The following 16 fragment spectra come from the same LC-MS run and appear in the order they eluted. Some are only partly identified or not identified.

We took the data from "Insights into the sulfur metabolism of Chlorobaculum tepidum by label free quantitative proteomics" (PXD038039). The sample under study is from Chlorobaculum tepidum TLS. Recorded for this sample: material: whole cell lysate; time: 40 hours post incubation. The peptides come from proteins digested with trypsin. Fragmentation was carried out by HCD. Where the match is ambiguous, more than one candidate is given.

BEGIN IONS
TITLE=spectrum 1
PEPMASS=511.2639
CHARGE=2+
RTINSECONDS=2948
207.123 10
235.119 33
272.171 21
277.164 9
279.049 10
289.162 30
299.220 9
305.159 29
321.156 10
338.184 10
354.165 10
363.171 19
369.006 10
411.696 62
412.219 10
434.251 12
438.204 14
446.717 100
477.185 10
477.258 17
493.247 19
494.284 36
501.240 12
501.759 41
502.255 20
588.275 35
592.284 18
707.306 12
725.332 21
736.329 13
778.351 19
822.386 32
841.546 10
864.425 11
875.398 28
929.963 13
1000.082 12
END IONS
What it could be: no confident match

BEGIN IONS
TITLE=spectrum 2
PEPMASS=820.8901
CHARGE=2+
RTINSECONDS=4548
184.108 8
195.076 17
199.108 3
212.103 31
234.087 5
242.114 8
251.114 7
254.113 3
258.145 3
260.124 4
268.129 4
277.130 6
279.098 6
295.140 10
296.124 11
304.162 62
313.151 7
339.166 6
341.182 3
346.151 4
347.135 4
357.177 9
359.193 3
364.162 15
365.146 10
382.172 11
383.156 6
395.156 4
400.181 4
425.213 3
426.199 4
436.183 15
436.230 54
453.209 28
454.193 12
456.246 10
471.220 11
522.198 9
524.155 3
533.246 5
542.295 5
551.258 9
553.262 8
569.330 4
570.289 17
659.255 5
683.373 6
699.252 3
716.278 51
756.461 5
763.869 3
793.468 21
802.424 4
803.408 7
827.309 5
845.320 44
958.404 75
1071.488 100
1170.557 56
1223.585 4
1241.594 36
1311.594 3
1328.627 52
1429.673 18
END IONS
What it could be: no peptide assigned

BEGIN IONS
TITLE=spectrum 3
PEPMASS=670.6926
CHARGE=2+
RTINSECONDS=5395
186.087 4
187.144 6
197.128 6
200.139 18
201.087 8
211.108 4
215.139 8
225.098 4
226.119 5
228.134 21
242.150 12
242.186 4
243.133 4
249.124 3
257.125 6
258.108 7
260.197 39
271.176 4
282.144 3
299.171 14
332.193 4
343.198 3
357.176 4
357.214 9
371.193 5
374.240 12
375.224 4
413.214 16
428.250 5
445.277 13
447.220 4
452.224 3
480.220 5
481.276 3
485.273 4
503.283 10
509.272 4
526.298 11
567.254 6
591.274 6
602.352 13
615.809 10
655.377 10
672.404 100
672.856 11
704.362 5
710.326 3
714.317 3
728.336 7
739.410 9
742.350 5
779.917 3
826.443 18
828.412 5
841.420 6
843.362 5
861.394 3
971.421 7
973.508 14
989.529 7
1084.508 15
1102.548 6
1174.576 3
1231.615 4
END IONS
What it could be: unknown

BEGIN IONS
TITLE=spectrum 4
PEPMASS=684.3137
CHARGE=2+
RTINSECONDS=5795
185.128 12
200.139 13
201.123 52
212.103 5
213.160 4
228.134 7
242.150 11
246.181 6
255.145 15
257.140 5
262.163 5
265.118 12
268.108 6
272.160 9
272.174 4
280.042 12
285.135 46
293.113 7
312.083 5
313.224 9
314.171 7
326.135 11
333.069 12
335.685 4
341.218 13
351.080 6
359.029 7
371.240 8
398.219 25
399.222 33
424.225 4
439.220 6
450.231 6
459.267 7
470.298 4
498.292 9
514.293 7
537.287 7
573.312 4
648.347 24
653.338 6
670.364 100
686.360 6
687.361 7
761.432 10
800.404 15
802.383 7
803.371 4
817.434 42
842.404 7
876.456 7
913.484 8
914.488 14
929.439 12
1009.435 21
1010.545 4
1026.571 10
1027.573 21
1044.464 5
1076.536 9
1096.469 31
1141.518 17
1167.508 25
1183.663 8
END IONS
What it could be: no reliable match

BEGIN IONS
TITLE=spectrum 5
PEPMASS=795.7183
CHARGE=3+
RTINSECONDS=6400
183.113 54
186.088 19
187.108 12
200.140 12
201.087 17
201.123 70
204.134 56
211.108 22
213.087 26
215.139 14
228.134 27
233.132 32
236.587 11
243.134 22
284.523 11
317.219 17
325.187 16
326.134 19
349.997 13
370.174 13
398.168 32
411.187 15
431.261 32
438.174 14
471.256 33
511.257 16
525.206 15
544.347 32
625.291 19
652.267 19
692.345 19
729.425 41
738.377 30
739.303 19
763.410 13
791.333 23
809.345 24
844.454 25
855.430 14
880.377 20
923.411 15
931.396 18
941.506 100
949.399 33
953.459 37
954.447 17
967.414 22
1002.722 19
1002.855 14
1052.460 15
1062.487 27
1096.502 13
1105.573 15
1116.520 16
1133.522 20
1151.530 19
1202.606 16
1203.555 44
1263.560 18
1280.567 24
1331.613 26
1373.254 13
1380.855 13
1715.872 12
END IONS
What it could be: none found

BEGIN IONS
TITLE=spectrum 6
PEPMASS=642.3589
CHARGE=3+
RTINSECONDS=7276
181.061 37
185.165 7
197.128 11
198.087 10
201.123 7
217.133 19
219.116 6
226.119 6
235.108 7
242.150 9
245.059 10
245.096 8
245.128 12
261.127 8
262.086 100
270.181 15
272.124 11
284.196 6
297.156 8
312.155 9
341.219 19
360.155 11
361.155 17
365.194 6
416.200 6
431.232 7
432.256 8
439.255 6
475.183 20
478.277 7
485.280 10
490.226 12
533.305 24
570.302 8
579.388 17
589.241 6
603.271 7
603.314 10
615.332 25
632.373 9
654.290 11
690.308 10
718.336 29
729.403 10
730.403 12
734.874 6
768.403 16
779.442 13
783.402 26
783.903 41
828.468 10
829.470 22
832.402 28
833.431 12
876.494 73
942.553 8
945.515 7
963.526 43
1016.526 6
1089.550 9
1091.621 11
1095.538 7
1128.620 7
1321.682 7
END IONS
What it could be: unassigned
Seems to contain ions of: AGVHILGTSSDGIDLAEDR (3+), giving b4 365.194, b5 478.277, y4 490.226, y5 603.314, y6 718.336, b12 1095.538

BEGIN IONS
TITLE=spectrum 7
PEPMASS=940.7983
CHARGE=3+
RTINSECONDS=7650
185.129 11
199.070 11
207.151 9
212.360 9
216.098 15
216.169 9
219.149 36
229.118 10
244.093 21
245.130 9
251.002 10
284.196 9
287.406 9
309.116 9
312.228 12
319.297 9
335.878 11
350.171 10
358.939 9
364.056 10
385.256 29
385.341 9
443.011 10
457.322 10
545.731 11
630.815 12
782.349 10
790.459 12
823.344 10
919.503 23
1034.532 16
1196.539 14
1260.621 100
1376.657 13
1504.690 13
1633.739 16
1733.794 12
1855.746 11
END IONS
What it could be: not identified
Seems to contain ions of: FVNENTVVIAVEEDPEDENYKPLR (3+), giving y3 385.256, y6 790.459, y7 919.503, y8 1034.532, y10 1260.621, y12 1504.690, y13 1633.739

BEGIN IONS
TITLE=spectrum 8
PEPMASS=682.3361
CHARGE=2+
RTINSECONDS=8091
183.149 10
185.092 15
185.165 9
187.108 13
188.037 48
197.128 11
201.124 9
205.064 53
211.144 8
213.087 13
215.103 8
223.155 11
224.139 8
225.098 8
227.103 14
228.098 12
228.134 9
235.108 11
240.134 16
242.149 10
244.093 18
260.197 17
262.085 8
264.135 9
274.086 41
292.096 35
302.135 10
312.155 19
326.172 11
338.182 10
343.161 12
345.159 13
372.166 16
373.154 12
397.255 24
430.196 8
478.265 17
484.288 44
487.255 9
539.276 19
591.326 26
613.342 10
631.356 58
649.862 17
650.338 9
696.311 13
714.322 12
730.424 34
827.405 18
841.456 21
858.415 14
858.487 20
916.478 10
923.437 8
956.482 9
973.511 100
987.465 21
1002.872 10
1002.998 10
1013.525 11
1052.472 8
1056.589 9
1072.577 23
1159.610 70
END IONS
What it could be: unassigned

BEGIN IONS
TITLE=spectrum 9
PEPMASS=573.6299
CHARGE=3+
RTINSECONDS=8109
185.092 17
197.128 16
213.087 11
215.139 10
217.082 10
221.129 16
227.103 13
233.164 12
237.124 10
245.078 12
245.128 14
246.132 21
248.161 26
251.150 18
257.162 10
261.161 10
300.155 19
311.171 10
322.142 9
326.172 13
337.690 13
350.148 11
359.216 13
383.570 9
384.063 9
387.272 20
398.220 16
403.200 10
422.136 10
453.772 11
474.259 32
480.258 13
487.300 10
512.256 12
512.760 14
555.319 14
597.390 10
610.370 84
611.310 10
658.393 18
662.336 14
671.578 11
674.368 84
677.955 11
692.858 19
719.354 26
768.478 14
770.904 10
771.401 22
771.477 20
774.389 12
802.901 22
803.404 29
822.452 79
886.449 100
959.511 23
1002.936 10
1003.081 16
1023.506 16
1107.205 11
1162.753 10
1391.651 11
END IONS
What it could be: none found

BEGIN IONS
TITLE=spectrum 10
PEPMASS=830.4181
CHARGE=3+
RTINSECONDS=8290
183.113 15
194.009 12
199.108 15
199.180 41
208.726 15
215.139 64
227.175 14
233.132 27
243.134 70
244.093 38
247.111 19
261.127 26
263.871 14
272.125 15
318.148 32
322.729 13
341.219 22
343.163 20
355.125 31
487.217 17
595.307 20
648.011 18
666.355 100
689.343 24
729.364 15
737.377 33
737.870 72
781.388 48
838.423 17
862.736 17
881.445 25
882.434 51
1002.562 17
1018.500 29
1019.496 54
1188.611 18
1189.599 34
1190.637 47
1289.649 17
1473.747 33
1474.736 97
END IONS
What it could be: not identified

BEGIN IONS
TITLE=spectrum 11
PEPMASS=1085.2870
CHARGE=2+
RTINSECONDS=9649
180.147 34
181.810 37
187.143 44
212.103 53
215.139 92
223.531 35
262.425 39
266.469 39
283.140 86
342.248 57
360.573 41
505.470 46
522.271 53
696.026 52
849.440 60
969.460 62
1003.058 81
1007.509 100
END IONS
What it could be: no confident match

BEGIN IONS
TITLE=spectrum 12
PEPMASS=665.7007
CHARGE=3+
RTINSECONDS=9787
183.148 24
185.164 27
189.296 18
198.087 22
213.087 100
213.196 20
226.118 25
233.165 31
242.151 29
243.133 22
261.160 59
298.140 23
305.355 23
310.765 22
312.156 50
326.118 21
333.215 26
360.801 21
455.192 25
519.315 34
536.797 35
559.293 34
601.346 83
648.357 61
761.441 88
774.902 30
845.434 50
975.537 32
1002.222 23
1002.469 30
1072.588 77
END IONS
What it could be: no peptide assigned

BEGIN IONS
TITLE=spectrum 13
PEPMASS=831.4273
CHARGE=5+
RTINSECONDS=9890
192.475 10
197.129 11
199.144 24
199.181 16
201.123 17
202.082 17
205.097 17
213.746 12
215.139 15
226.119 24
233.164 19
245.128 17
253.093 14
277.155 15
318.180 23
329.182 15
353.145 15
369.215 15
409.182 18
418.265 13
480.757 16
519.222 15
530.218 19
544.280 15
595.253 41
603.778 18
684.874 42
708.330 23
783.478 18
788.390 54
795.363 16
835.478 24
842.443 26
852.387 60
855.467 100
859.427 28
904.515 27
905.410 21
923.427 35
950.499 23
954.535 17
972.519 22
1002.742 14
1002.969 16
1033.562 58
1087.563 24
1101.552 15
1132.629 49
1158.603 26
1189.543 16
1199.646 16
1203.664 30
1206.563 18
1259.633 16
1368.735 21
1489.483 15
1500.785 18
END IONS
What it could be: not identified
Seems to contain ions of: SNEQAVEMILEGITK (2+), giving b2 202.082, y4 418.265, b5 530.218, y8 904.515, y9 1033.562, y10 1132.629, y11 1203.664

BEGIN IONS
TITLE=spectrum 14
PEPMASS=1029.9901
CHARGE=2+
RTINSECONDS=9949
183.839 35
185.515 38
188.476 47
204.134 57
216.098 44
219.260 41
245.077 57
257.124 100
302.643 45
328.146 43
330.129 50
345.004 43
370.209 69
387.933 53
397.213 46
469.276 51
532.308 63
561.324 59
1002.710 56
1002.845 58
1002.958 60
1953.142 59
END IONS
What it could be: unassigned

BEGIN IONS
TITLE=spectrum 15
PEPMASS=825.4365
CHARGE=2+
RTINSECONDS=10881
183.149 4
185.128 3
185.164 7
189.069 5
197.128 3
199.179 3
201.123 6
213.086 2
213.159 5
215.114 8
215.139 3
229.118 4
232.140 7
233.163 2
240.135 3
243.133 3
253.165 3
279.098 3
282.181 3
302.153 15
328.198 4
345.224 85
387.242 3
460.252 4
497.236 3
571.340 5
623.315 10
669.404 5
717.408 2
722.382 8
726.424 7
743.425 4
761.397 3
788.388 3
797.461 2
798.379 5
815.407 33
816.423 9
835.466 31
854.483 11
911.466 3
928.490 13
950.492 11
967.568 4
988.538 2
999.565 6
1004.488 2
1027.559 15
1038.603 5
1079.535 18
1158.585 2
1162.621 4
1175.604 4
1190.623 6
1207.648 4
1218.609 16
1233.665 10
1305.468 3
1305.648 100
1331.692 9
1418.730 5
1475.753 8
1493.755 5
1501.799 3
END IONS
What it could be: none found
Seems to contain ions of: IVSLAPSLTEM(+15.99)LYAIGAGPQLVGR (3+), giving b2 213.159, y2 232.140, y6 669.404, y7 726.424, y8 797.461, y9 854.483, y10 967.568, y11 1038.603

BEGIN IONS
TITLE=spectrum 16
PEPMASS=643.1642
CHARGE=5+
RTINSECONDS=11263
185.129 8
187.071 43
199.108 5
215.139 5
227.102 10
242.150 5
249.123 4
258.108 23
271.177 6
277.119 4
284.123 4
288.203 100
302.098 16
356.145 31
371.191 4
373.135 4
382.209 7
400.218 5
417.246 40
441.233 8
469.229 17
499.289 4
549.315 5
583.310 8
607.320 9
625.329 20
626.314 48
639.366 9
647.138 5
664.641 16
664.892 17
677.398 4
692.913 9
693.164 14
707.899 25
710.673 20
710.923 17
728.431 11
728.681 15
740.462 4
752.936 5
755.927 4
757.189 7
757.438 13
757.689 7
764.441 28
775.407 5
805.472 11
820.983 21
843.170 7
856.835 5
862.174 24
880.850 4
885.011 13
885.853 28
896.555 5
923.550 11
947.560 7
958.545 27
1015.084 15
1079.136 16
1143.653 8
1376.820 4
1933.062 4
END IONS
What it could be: unidentified